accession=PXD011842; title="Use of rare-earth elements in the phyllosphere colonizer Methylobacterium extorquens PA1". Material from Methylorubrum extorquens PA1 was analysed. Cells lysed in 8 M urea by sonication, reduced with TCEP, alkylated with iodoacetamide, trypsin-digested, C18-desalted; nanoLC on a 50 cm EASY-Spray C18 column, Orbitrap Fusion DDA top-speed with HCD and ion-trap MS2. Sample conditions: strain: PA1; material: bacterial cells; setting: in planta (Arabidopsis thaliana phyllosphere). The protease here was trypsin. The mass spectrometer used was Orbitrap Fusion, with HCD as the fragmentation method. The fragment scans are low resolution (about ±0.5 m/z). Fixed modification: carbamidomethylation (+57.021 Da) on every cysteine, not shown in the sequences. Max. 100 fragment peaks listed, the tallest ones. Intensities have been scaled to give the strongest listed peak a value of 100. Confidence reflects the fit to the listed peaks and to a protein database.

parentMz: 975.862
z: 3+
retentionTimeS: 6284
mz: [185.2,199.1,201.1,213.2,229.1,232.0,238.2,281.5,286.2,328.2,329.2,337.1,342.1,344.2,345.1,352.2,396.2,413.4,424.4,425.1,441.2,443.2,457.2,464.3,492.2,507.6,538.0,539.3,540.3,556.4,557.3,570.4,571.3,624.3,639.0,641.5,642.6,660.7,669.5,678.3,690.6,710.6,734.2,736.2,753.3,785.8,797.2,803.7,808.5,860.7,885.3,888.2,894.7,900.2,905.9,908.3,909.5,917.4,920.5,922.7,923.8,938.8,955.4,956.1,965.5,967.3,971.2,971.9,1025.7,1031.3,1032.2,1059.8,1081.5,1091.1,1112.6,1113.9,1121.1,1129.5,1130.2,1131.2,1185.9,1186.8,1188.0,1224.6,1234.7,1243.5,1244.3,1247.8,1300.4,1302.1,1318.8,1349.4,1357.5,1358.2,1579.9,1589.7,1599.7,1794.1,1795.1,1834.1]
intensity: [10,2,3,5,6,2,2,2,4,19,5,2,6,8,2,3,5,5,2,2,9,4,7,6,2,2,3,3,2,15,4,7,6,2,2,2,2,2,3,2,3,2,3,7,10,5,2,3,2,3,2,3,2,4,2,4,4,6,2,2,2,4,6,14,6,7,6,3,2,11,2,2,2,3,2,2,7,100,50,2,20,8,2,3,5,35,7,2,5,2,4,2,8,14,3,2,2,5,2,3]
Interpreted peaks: a2 (185.2) | b2 (213.2) | b3 (328.2) | b4 (441.2) | y4 (464.3) | b5 (556.4) | b5 13C (557.3) | b6 (669.5) | y13++ or y20+++ (753.3) | y14++ (803.7) | y17++ (967.3) | y18++ (1031.3) | y20++ (1129.5) | y21++ (1185.9) | y22++ (1243.5) | y11 (1318.8) | y24++ (1357.5)
Peptide call: VLDLDLPVQTLLTADRQNLEVDAFAR
Chance of being right: 99%
Modifications: none
Molecular formula: C129H213N35O42
Calculated mass: 2924.5607 Da
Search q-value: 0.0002
Measured neutral mass: 2924.564 Da
Stretches of unproven order: V1-L2, P7-V8, T10-L12, T13-D15, R16-D22, A23-R26